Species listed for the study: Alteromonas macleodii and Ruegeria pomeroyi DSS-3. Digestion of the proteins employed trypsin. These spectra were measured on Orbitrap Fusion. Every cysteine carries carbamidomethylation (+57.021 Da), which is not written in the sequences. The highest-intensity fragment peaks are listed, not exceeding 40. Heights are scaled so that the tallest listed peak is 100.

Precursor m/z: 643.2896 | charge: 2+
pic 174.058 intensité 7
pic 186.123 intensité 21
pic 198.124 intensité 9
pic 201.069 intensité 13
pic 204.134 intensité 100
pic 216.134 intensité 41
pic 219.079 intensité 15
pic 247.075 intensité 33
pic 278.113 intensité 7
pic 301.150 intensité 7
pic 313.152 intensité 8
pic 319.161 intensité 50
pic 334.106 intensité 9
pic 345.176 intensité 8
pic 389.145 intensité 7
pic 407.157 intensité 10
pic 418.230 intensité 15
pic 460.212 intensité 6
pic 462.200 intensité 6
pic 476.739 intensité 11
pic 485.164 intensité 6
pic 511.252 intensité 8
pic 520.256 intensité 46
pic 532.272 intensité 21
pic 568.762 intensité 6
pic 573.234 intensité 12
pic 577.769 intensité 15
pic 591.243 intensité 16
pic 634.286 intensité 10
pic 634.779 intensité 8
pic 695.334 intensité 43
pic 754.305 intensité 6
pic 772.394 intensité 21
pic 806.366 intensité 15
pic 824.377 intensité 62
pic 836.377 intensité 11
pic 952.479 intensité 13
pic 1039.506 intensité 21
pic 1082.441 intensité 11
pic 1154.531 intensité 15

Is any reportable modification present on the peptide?
No, none to report.

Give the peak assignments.
204.134 [y2]; 319.161 [y3]; 418.230 [y4]; 532.272 [y5]; 695.334 [y6]; 824.377 [y7]; 952.479 [y8]; 476.739 [y8 2+]; 1039.506 [y9]; 520.256 [y9 2+]; 1154.531 [y10]; 577.769 [y10 2+]; 247.075 [b2]; 334.106 [b3]; 462.200 [b4]; 591.243 [b5]; 754.305 [b6]; 1082.441 [b9]; 186.123 [y2-H2O]; 301.150 [y3-H2O]; 806.366 [y7-H2O]; 511.252 [y9-H2O 2+]; 568.762 [y10-H2O 2+]; 573.234 [b5-H2O]; 219.079 [a2]; 634.286 [precursor-H2O 2+]; 634.779 [precursor-NH3 2+]; 198.124 [internal SK-H2O]; 216.134 [internal SK]; 278.113 [internal YN]; 345.176 [internal SKE]; 389.145 [internal EYN-H2O]; 407.157 [internal EYN]

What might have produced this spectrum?
MDSKEYNVDGK
Confidence: 99%
Other candidates: none

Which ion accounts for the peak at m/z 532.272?
Identity of m/z 532.272: y5 - the last 5 residues (NVDGK), charge 1+.

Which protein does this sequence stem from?
inorganic diphosphatase (ppaC, Q5LNQ6, Ruegeria pomeroyi), residues 202 to 212.

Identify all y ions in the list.
y2, y3, y4, y5, y6, y7, y8, y9 and y10.

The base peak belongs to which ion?
At m/z 204.134: y2, corresponding to the last 2 residues (GK), charge 1+.